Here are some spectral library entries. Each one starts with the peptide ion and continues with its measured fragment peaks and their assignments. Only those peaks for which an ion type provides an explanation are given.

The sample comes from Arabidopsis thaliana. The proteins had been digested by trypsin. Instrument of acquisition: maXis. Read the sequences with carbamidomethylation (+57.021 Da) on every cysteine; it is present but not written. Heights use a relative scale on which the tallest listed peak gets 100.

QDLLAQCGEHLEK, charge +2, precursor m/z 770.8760
244.0939	22	b2
329.1790	10	a3
357.1765	57	b3
371.2307	15	y3-H2O
452.2446	13	b4-H2O
453.2379	25	b4-NH3
470.2589	22	b4
524.2732	12	b5-NH3
541.2934	11	b5
712.3589	15	y6
761.8691	100	p-H2O++
872.3946	44	y7
983.4143	18	y8-NH3
1000.4503	26	y8
1071.4915	75	y9
Match probability: 99%